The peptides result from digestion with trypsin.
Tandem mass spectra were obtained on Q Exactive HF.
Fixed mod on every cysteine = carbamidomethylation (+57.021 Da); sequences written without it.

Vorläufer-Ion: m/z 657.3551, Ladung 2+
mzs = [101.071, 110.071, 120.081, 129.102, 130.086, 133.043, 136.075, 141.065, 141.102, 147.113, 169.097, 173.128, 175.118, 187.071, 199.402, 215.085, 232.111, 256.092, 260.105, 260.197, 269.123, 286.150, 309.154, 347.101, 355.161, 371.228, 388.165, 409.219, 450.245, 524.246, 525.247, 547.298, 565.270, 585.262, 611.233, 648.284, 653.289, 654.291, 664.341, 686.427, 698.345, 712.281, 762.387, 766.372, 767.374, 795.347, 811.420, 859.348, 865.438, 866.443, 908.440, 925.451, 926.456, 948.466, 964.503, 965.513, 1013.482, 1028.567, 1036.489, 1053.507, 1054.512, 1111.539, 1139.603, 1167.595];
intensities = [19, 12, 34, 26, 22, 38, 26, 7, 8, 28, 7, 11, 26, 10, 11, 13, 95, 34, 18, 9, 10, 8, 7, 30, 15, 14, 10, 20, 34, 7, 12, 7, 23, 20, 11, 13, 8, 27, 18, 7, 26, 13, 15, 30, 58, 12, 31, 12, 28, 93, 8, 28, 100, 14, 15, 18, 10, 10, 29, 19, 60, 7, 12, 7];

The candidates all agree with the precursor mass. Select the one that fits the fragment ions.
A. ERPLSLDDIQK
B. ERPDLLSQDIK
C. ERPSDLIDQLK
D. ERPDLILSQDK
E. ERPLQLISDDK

Answer C: ERPSDLIDQLK. The b and y ion matches total 6 for A, 7 for B, 10 for C, 4 for D and 4 for E.

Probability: 0.99
Matched peaks: 926.456 b8, 1054.512 b9, 811.420 b7, 147.113 y1, 698.345 b6, 129.102 y1-H2O, 130.086 y1-NH3, 585.262 b5, 101.071 imm. Q, 371.228 y3-NH3, 1139.603 a10, 1028.567 y9, 269.123 b2-NH3, 260.197 y2, 908.440 b8-H2O, 286.150 b2, 1167.595 b10
Probable co-eluting peptide: ADCVVIEDSFR, charge 2, m/z 655.80; its peaks: 175.118 y1, 187.071 b2, 347.101 b3, 409.219 y3, 524.246 y4, 653.289 y5, 766.372 y6, 865.438 y7, 964.503 y8